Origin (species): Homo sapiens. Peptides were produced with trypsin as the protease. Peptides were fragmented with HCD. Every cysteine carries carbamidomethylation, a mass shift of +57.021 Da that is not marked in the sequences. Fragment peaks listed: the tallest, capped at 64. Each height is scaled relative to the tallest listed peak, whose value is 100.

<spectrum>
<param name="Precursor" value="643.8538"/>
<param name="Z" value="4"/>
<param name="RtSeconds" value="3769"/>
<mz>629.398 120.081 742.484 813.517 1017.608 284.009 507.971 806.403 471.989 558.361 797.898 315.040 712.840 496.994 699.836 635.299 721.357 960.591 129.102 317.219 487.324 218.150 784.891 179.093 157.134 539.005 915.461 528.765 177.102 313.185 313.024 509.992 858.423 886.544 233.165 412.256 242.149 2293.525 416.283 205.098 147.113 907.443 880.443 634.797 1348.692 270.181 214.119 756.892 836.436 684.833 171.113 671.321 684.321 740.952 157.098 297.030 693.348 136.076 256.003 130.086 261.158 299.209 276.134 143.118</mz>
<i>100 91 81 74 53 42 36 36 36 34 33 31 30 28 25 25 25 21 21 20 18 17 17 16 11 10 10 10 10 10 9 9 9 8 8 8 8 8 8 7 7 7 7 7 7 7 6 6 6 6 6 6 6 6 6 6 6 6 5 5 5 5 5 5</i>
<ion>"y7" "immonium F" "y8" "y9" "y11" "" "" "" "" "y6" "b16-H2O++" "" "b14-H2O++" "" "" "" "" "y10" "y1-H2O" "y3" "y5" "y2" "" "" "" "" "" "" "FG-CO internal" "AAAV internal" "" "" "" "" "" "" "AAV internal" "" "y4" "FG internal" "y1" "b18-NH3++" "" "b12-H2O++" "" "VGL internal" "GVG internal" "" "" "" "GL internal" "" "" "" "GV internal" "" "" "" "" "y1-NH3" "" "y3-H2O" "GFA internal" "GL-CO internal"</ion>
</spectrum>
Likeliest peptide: [Acetyl]-HRLDAGTFGTMGVGLGFAIAAAVVAK
Conf.: fairly confident, 90%
PTMs: acetylation on the N-terminus; Molecular formula: C116H186N32O32S; Calculated mass: 2571.3632 Da; Error: +8.9 ppm; Intensity explained: 59%; Bonds covered: 11 of 25; Species: Homo sapiens